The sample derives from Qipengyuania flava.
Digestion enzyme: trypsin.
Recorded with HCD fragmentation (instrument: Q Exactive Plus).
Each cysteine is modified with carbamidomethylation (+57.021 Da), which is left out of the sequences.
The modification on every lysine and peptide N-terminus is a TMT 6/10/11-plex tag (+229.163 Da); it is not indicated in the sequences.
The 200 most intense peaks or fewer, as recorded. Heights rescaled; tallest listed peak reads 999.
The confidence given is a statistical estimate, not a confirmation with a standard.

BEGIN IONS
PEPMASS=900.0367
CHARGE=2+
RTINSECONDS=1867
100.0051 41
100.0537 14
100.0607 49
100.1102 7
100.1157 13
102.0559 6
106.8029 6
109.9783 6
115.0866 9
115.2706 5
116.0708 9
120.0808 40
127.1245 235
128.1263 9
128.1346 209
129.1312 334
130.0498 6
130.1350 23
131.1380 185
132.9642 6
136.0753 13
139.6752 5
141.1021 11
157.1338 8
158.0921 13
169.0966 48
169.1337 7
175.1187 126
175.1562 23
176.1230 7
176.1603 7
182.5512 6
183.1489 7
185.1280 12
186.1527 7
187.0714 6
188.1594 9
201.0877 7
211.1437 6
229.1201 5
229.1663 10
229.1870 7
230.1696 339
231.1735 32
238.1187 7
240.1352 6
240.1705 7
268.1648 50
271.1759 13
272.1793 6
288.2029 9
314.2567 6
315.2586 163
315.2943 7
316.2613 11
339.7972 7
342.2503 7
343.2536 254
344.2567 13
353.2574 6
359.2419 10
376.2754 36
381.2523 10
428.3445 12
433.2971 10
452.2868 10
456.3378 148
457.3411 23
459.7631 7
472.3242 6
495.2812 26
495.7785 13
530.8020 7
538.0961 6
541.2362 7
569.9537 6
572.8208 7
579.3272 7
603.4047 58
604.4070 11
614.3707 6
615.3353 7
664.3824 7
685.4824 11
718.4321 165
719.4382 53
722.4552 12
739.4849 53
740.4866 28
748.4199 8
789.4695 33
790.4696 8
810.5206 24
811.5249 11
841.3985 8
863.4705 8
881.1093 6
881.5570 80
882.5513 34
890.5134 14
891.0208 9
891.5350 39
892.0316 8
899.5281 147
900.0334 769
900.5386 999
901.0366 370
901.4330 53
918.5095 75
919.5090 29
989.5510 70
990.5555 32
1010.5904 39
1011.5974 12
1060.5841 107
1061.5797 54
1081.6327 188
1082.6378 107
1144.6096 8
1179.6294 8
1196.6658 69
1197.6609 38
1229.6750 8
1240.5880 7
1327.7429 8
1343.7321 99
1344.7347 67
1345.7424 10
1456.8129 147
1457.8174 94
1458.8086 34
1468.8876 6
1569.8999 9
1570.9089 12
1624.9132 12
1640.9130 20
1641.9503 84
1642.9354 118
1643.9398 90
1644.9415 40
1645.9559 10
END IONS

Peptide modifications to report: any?
No, there is none to report.

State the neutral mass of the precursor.
Applying (m/z − 1.00728) × 2 yields 1798.059 Da.

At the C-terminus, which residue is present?
R = arginine.

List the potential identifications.
ILFDAEAAPAVIALR 99%

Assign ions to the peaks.
900.5386 -> parent++ isotope, 900.0334 -> parent++, 901.0366 -> parent++ 2nd isotope, 230.1696 -> whole tag, 129.1312 -> reporter, 343.2536 -> b1, 127.1245 -> reporter, 128.1346 -> reporter, 1081.6327 -> y11, 131.1380 -> reporter, 718.4321 -> b4, 315.2586 -> a1, 456.3378 -> b2, 1456.8129 -> y14, 175.1187 -> y1, 1060.5841 -> b8, 1082.6378 -> y11 isotope, 1343.7321 -> y13, 1457.8174 -> y14 isotope, 881.5570 -> y9, 918.5095 -> b6, 989.5510 -> b7, 1196.6658 -> y12, 1344.7347 -> y13 isotope, 603.4047 -> b3, 1061.5797 -> b8 isotope, 739.4849 -> y7, 719.4382 -> b4 isotope, 268.1648 -> internal PAV, 169.0966 -> internal AP, 120.0808 -> imm F, 1010.5904 -> y10, 1197.6609 -> y12 isotope, 1458.8086 -> y14 2nd isotope, 789.4695 -> b5, 990.5555 -> b7 isotope, 231.1735 -> whole tag isotope, 919.5090 -> b6 isotope, 740.4866 -> y7 isotope, 810.5206 -> y8, 130.1350 -> reporter, 457.3411 -> b2 isotope, 890.5134 -> a6, 158.0921 -> y1-NH3, 271.1759 -> y2-NH3, 344.2567 -> b1 isotope, 1011.5974 -> y10 isotope, 428.3445 -> a2, 722.4552 -> y7-NH3, 185.1280 -> internal IA, 811.5249 -> y8 isotope, 141.1021 -> internal AP-CO, 604.4070 -> b3 isotope, 316.2613 -> a1 isotope, 359.2419 -> y3, 1345.7424 -> y13 2nd isotope, 452.2868 -> internal PAVIA, 381.2523 -> internal PAVI, 288.2029 -> y2, 128.1263 -> reporter, 1327.7429 -> b11, 790.4696 -> b5 isotope, 157.1338 -> internal IA-CO, 1179.6294 -> y12-NH3, 176.1230 -> y1 isotope, 201.0877 -> internal AE, 472.3242 -> y4, 187.0714 -> internal DA, 240.1352 -> internal AAP, 102.0559 -> imm E

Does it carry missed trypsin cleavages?
No missed cleavages.

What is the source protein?
Glycosyltransferase RgtA/B/C/D-like domain-containing protein (D0Y83_14470, A0A5P6NE74), residues 397 to 411; number of other genes with the same peptide: 1.